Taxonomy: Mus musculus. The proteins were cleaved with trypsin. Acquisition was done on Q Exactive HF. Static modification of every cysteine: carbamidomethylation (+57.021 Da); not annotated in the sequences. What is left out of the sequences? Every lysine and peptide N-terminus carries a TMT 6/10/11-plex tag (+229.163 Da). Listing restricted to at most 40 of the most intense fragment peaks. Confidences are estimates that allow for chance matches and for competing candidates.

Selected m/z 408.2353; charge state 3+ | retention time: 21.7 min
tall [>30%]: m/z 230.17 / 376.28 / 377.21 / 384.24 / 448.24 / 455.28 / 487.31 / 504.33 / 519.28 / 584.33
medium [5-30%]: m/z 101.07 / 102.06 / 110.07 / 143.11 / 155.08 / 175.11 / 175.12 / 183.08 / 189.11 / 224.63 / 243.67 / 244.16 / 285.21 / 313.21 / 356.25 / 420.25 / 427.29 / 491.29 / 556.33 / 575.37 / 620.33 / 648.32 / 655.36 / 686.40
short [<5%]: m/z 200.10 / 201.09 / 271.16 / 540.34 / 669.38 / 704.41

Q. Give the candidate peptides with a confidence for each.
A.
1. M(ox)AAEAQK, confident

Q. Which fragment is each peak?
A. {"376.28": "y1", "504.33": "y2", "575.37": "y3", "704.41": "y4", "377.21": "b1", "448.24": "b2", "519.28": "b3", "648.32": "b4", "487.31": "y2-NH3", "244.16": "y2-NH3²⁺", "686.40": "y4-H2O", "384.24": "b2-CH4SO", "455.28": "b3-CH4SO", "584.33": "b4-CH4SO", "655.36": "b5-CH4SO", "420.25": "a2", "491.29": "a3", "620.33": "a4", "183.08": "int. AE-H2O", "200.10": "int. AQ", "201.09": "int. AE", "101.07": "imm. Q", "102.06": "imm. E", "230.17": "whole tag"}

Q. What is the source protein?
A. Myosin-7 (Myh7, Q91Z83), residues 1635 to 1641.

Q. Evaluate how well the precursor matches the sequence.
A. We calculate m/z 408.2337, so the error is +3.9 ppm.

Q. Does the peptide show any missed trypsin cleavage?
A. None.

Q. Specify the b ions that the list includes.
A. b1, b2, b3 and b4.